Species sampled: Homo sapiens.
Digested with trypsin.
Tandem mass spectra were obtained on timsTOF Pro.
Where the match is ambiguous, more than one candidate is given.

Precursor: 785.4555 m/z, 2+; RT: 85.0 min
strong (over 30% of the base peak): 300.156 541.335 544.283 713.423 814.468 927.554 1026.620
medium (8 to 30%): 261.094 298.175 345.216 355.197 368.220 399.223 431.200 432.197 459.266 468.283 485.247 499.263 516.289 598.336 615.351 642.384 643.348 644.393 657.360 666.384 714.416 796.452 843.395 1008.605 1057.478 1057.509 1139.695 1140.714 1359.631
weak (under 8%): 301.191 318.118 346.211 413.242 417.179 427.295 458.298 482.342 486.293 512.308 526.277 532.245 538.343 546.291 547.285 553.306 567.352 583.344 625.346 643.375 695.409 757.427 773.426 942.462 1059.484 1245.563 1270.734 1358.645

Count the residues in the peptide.
15 residues long.

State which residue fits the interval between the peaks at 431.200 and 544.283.
With a residue mass of 113.084, leucine or isoleucine (L/I) matches the gap of 113.083.

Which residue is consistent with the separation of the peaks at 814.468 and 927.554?
Difference 113.086, in line with leucine or isoleucine (L/I) (residue mass 113.084).

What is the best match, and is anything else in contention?
1. GLEMLVLTATPVTPK: very high, 99%

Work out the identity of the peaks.
298.175	int(TPV)
300.156	b3
345.216	y3
399.223	y8-NH3++
427.295	int(LVLT)
431.200	b4
516.289	a5
526.277	b5-H2O
541.335	y5
544.283	b5
615.351	a6
625.346	b6-H2O
642.384	y6
643.348	b6
695.409	y7-H2O
713.423	y7
796.452	y8-H2O
814.468	y8
927.554	y9
1008.605	y10-H2O
1026.620	y10
1139.695	y11
1270.734	y12

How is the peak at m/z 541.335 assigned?
m/z 541.335, ion y5, the last 5 residues (PVTPK), charge 1+.

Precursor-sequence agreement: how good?
Theoretical m/z = 785.4497, thus error = +7.4 ppm.

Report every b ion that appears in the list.
b3, b4, b5 and b6.